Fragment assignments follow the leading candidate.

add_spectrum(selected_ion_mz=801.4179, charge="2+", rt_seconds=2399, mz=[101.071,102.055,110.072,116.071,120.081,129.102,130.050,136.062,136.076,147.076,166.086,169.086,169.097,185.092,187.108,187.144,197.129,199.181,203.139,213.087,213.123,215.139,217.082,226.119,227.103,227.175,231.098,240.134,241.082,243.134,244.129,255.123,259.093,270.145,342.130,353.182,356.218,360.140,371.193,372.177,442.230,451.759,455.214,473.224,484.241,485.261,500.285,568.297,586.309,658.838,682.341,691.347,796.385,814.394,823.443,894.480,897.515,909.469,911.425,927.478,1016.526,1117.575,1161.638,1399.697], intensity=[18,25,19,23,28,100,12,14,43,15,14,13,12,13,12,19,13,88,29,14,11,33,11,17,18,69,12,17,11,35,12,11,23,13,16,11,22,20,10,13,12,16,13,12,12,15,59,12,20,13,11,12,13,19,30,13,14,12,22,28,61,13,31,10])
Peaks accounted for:
203.139,y2 +IA
1016.526,y9
1117.575,y10 +T
227.175,b2 +LL
356.218,b3 +E
485.261,b4 +E
586.309,b5 +T
1399.697,b12
568.297,b5-H2O
691.347,b12-H2O++
199.181,a2
342.130,int EET-H2O
360.140,int EET
372.177,int LEE
473.224,int LEET
484.241,int PEEK
101.071,immonium Q
102.055,immonium E
Sequence: LLEETPEEKQTTIA
Estimated confidence: 90%
Modifications: none; Molecular formula: C69H116N16O27; Calculated monoisotopic mass: 1600.8196 Da; Explained intensity: 34%; Bond coverage: 5 of 13; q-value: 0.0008; Protein's organism: Mus musculus; Observed mass: 1600.821 Da; Residues whose order the peaks leave open: P6-T12, I13-A14

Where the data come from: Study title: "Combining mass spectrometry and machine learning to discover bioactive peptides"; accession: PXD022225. The sample under study is from Mus musculus. Conditions of this sample: material: brain; strain: C57BL/KS; genotype: Lepr db/+; health: lean control; time: age 15 weeks. These peptides were analyzed without prior protease digestion. Fragmentation type: HCD.